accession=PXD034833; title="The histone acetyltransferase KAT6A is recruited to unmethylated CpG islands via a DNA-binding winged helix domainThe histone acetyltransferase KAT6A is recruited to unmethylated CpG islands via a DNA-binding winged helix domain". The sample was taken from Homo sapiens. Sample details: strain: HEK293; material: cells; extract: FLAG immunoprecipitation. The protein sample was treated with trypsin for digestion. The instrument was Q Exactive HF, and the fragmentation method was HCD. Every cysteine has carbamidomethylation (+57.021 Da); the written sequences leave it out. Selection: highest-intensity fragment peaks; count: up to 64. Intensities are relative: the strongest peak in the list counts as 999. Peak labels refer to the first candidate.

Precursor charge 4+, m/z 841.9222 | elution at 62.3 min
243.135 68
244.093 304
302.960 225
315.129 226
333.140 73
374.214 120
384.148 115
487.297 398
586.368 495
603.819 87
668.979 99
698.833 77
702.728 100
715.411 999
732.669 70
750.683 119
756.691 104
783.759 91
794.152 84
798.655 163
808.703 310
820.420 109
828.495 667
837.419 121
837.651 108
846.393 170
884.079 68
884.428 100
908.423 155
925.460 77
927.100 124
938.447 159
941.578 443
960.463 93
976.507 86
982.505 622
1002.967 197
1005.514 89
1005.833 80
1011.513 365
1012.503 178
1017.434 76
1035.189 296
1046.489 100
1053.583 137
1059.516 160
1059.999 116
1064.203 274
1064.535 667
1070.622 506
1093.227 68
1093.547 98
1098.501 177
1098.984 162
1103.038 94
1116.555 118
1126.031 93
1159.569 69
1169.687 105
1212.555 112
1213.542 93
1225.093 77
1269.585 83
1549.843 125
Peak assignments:
374.214: y3
487.297: y4
586.368: y5
715.411: y6
828.495: y7
941.578: y8
1070.622: y9
1169.687: y10
1549.843: y13
982.505: y24 3+
1011.513: y25 3+
1035.189: y26 3+
1093.227: y28 3+
333.140: b4
908.423: b16 2+
1098.501: b19 2+
732.669: b19 3+
1212.555: b21 2+
808.703: b21 3+
846.393: b22 3+
884.079: b23 3+
927.100: b24 3+
1064.203: b28 3+
1053.583: y9-NH3
244.093: b3-H2O
315.129: b4-H2O
837.419: precursor-H2O 4+
837.651: precursor-NH3 4+
243.135: int. EL
1064.535: b28 3+ isotope
Proposed peptide: SSSASPQEQDQDRRKDWGHVELLEVLQAR [99%]
Modifications: none
Molecular formula: C141H226N46O50
Monoisotopic mass: 3363.6556 Da
Precursor neutral mass: 3363.660 Da
Order taken from the database: P6-D16, W17-H19, Q27-A28